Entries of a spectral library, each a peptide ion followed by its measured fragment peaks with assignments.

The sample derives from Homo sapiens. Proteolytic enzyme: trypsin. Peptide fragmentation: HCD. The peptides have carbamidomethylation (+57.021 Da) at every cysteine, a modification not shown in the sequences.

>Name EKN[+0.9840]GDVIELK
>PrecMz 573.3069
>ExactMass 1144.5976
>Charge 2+
(101.07,3); (102.06,10) a(1); (110.07,8); (112.08,1); (120.08,11); (128.07,2); (129.07,3); (129.10,100) y(1)-18; (130.05,3); (130.09,16) y(1)-17
(136.08,11); (139.09,1); (143.12,2); (147.11,31) y(1); (155.08,3); (159.08,3); (159.09,1); (171.08,3); (173.09,4); (173.13,1)
(175.07,5); (183.15,3); (185.13,1); (185.16,6) VI-28 internal; (187.11,3) DV-28 internal; (199.07,2); (199.11,5); (201.12,3); (203.07,2); (204.13,3)
(210.03,2); (213.16,3) VI internal; (215.10,2) DV internal; (215.14,2) IE-28 internal; (217.08,3); (222.12,13); (223.11,3); (227.10,5); (227.17,1); (229.12,4)
(230.15,3) a(2); (240.13,49) b(2)-18; (242.19,3) y(2)-18; (243.13,4) IE internal; (244.17,5); (249.16,2); (258.14,11) b(2); (260.20,25) y(2); (272.12,2) GDV internal; (276.15,2)
(288.08,4) N[+0.9840]GD internal; (294.15,4); (342.20,6) VIE internal; (355.16,8) b(3)-18; (359.16,4); (371.23,9) y(3)-18; (373.17,4) b(3); (387.15,8) N[+0.9840]GDV internal; (389.24,8) y(3); (463.23,2)
(463.73,3); (471.74,3); (472.24,17); (478.86,3); (500.24,4); (500.77,1); (502.32,7) y(4); (508.79,8) y(9)^2+; (509.20,1); (527.21,4) b(5)-18
(528.25,3); (546.31,2); (555.29,4); (564.30,33) parent-18^2+; (565.29,3); (584.79,3); (601.28,3); (601.39,9) y(5); (611.26,4); (626.28,4) b(6)-18
(629.28,6); (662.84,5); (666.32,3); (694.83,4); (716.40,4); (717.38,5); (718.36,6); (739.36,4) b(7)-18; (742.35,4); (757.37,4) b(7)
(759.35,3); (773.44,15) y(7); (846.41,4); (850.39,3); (868.40,4) b(8)-18; (870.45,2) y(8)-18; (871.44,1) y(8)-17; (886.41,4) b(8); (888.47,58) y(8); (943.45,3)
$$$$
ID confidence: 99%

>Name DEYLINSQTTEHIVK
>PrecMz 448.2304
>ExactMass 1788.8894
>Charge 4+
(101.07,7) imm Q; (102.06,12) imm E; (105.07,7); (110.07,9) imm H; (119.05,5); (120.08,23); (129.10,35) y(1)-18; (130.05,3); (130.09,30) y(1)-17; (136.08,100) imm Y
(143.12,6); (144.08,9); (147.10,3); (147.11,47) y(1); (157.06,9); (157.13,8); (159.08,3); (173.13,9); (181.06,18); (183.11,4)
(185.06,5); (185.16,3); (187.11,4); (187.14,3); (199.07,8); (199.18,29) LI-28 internal; (201.12,20); (202.08,7) NS internal; (204.13,9); (211.14,3)
(213.09,7); (215.14,3); (216.10,10) SQ internal; (217.08,49) a(2); (219.15,3); (227.18,7) LI internal; (228.13,6) IN internal; (229.12,6); (237.12,7); (244.13,6)
(245.08,63) b(2); (246.18,18) y(2); (249.16,27) YL-28 internal; (251.15,6) HI internal; (260.20,5); (262.14,13); (265.12,5); (267.11,4) EH internal; (274.10,3); (276.07,10)
(277.15,14) YL internal; (315.17,8) INS internal; (333.18,6); (341.18,8); (359.19,35); (359.27,6) y(3); (360.03,9); (361.03,15); (362.03,29); (363.02,7)
(363.71,7) y(6)^2+; (368.16,6) TEH internal; (380.19,3) EHI internal; (405.23,5) y(7)-18^2+; (408.14,61) b(3); (414.24,9) y(7)^2+; (414.73,6); (432.08,5); (435.88,6); (436.21,8)
(441.89,5); (469.26,6) y(8)-18^2+; (469.75,14) y(8)-17^2+; (472.28,5); (481.24,5) TEHI internal; (490.19,5); (495.26,6); (496.33,10) y(4); (508.20,6); (512.77,8) y(9)-18^2+
(521.23,19) b(4); (521.78,3) y(9)^2+; (522.27,7); (549.79,3); (561.28,7); (561.78,8); (569.80,9) y(10)-18^2+; (570.29,11) y(10)-17^2+; (579.32,4); (582.28,7)
(589.27,4); (625.37,11) y(5); (634.31,5) b(5); (635.35,3) y(11)^2+; (650.35,4); (669.32,6); (681.35,5); (726.41,11) y(6); (827.47,15) y(7); (938.49,5) y(8)-17
$$$$
ID confidence: 99%